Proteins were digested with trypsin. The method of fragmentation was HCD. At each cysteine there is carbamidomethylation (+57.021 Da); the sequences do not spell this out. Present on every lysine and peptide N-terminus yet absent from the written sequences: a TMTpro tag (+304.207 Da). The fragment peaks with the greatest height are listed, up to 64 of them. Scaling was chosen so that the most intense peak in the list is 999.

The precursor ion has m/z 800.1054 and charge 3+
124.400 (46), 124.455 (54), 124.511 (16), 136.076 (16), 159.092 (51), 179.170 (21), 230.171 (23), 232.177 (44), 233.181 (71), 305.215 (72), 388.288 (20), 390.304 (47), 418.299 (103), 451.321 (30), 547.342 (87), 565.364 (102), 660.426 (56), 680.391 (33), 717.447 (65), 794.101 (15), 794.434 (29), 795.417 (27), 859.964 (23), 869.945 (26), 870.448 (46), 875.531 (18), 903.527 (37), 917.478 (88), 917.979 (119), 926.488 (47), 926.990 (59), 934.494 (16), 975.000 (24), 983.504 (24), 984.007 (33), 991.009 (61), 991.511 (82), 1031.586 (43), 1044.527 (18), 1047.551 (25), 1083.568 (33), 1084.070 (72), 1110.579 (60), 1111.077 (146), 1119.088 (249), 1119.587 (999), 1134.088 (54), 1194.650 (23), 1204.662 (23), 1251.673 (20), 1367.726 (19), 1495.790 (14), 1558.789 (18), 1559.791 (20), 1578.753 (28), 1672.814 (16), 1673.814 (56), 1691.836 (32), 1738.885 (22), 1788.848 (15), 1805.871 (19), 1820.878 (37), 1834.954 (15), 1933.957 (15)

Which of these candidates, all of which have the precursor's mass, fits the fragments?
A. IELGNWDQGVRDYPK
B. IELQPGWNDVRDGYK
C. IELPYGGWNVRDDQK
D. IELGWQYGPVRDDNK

D (IELGWQYGPVRDDNK).

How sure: confident, 99%
Ions assigned: y(13)-NH3++ = 917.979, b(1) = 418.299, y(2) = 565.364, b(13)++ = 917.478, b(2) = 547.342, y(14)++ M+1 = 991.511, intact tag = 305.215, b(4) = 717.447, y(14)++ = 991.009, y(13)++ M+1 = 926.990, b(3) = 660.426, immonium W = 159.092, y(13)++ = 926.488, a(1) = 390.304, y(12)++ M+1 = 870.448, b(6) = 1031.586, b(5) = 903.527, y(3) = 680.391, y(1) = 451.321, p-NH3+++ = 794.434, y(4) = 795.417, y(12)++ = 869.945, b(12)++ = 859.964, b(7) = 1194.650, y(8) = 1204.662, y(12) = 1738.885, b(8) = 1251.673, y(9) = 1367.726, a(5) = 875.531, immonium Y = 136.076, y(5)-NH3 = 934.494, y(13)-NH3 = 1834.954, p-H2O+++ = 794.101, y(10) = 1495.790